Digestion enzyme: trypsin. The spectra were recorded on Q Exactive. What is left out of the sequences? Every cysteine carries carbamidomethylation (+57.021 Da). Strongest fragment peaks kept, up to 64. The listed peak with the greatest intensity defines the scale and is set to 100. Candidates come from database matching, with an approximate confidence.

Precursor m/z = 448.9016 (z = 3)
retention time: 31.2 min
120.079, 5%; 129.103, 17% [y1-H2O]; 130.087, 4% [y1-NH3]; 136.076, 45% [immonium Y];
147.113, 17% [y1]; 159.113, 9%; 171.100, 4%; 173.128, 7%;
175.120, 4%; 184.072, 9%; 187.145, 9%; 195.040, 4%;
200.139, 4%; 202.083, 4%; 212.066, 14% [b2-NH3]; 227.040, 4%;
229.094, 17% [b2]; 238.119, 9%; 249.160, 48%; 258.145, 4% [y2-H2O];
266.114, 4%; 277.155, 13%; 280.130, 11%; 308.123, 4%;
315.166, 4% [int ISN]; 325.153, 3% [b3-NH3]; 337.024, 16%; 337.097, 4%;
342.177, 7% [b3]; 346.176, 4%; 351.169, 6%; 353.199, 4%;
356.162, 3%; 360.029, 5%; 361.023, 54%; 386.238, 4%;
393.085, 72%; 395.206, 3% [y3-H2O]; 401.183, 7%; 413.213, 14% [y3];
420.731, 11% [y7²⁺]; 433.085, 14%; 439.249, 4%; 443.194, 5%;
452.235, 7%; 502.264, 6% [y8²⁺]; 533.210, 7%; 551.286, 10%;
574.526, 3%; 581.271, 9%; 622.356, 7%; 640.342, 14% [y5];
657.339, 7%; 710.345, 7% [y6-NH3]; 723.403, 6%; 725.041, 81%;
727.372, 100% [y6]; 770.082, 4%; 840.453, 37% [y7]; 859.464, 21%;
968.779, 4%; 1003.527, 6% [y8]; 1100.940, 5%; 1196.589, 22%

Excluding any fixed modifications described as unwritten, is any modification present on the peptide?
No modification to report.

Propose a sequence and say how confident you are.
NNLYISNLHEK
Probability correct: 0.99
Could also be: n/a

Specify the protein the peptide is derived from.
F-box domain-containing protein (PF3D7_0619700, C6KT37), residues 33 to 43.

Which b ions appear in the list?
b2 and b3.